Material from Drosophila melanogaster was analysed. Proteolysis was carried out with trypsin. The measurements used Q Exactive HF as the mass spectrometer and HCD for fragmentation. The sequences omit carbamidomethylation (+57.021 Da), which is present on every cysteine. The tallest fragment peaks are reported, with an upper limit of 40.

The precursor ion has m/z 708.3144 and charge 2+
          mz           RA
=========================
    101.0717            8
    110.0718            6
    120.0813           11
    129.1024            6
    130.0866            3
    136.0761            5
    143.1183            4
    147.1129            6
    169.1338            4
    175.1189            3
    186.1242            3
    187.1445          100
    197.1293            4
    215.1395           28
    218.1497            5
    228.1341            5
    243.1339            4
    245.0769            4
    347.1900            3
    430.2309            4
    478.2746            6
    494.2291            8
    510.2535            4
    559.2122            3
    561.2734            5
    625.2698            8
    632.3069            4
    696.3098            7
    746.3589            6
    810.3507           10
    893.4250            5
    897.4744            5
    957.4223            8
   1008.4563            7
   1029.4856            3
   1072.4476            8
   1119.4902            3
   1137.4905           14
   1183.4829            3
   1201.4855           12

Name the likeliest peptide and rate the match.
TLEDFNAMM[+15.9949]EAK (95%)

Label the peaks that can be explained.
187.1445 -> a2, 215.1395 -> b2, 1137.4905 -> y10-64, 1201.4855 -> y10, 120.0813 -> Imm-F, 810.3507 -> y7, 625.2698 -> y5, 494.2291 -> y4, 1072.4476 -> y9, 957.4223 -> y8, 696.3098 -> y6, 129.1024 -> y1-18, 147.1129 -> y1, 561.2734 -> y5-64, 893.4250 -> y8-64, 218.1497 -> y2, 632.3069 -> y6-64, 430.2309 -> y4-64, 243.1339 -> internal LE, 245.0769 -> internal ED, 197.1293 -> b2-18, 130.0866 -> y1-17, 347.1900 -> y3, 1183.4829 -> y10-18

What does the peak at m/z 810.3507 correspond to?
The signal at m/z 810.3507 is annotated y7: the last 7 residues (NAMMEAK), charge 1+.

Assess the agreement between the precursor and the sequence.
Referenced to the computed m/z of 708.3127, the error is +2.4 ppm.